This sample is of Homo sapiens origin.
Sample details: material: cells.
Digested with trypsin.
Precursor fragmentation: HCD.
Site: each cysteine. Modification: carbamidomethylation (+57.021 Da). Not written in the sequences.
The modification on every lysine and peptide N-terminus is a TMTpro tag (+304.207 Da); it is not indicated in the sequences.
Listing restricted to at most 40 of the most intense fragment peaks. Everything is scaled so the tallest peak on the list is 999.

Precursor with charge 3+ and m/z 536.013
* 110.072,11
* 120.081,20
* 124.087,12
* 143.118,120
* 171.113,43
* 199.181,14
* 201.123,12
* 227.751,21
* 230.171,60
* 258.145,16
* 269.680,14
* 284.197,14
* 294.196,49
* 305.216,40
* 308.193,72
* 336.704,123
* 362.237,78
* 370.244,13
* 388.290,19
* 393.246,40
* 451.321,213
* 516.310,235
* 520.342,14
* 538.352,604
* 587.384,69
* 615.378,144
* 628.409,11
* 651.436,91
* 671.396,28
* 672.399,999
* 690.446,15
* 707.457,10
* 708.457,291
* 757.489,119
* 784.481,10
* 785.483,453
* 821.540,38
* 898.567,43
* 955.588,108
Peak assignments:
| m/z | ion |
|---|---|
| 672.399 | b5 |
| 538.352 | y2 |
| 785.483 | b6 |
| 708.457 | y4 |
| 516.310 | b3 |
| 451.321 | y1 |
| 615.378 | b4 |
| 143.118 | int. GL-CO |
| 757.489 | a6 |
| 955.588 | b8 |
| 651.436 | y3 |
| 362.237 | b1 |
| 587.384 | a4 |
| 171.113 | int. GL |
| 898.567 | b7 |
| 305.216 | tag ion |
| 821.540 | y5 |
| 258.145 | int. GIS |
| 690.446 | y4-H2O |
| 269.680 | y2^2 |
| 520.342 | y2-H2O |
| 284.197 | int. GLL |
| 201.123 | int. IS |
Proposed sequence: GPGVGLLGISK, probability 99%
Backbone bonds with an ion: 9 of 10 | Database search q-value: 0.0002 | Order not shown by the fragments: P2-G3